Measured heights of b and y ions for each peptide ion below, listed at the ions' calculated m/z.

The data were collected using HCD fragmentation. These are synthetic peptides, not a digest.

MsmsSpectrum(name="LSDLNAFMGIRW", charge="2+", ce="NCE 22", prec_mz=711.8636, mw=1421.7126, peaks={361.198: (100, "y2"), 809.413: (94, "y6"), 531.304: (87, "y4"), 662.344: (77, "y5"), 994.493: (71, "y8"), 316.150: (66, "b3"), 880.450: (56, "y7"), 609.819: (55, "b11++"), 614.314: (32, "b6"), 429.234: (31, "b4"), 201.123: (30, "b2"), 543.277: (27, "b5"), 1222.604: (20, "y10"), 205.097: (19, "y1"), 761.383: (17, "b7"), 1062.529: (16, "b10"), 892.423: (13, "b8"), 474.282: (12, "y3"), 1107.577: (12, "y9"), 655.322: (10, "y11++"), 1309.636: (9, "y11"), 1218.630: (7, "b11"), 611.805: (6, "y10++"), 949.445: (6, "b9"), 554.292: (4, "y9++"), 497.750: (2, "y8++")})

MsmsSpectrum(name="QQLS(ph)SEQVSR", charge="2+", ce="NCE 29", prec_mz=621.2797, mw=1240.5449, peaks={262.151: (100, "y2"), 872.351: (70, "y7"), 489.278: (65, "y4"), 705.353: (62, "y6"), 618.321: (58, "y5"), 361.219: (47, "y3"), 257.124: (46, "b2"), 175.119: (32, "y1"), 353.180: (16, "y6++"), 985.435: (16, "y8"), 493.221: (15, "y8++"), 370.208: (11, "b3")})

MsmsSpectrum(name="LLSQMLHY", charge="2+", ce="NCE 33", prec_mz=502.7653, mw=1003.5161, peaks={778.355: (100, "y6"), 319.140: (94, "y2"), 227.175: (25, "b2"), 891.439: (23, "y7"), 432.224: (22, "y3"), 563.265: (18, "y4"), 691.323: (7, "y5"), 182.081: (5, "y1"), 314.207: (3, "b3"), 446.223: (1, "y7++"), 573.307: (1, "b5")})